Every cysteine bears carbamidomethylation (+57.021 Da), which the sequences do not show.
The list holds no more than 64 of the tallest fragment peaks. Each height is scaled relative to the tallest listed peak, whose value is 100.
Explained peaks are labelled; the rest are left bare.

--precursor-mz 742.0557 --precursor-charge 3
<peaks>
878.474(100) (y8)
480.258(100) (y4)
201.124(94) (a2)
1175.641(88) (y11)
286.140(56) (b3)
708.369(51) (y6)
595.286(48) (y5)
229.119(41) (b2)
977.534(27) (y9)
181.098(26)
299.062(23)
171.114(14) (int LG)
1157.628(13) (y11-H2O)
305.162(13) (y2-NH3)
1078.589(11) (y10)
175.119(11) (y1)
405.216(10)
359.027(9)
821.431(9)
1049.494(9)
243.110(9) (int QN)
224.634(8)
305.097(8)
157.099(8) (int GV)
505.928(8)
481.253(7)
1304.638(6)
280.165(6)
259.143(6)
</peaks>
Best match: DLGFAGVQNFPTVGLIDGTFR - near certain
Mods: none; Elemental formula: C102H154N26O30; Precursor mass error: +5.8 ppm; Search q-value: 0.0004; Protein match: TIM-barrel domain-containing protein (SMACR_01552, A0A8S9A5B7); Species: Sordaria macrospora; Measured neutral mass: 2223.145 Da; Order not fixed by the main ion series: D1-L2, F4-F10, G14-L15, G18-F20

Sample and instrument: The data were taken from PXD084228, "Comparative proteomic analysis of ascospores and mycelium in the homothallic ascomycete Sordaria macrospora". The sample derives from Sordaria macrospora. Sample conditions: genotype: wild type; medium: SWG medium. The protease used was trypsin. Precursors were fragmented using HCD; instrument: Q Exactive HF.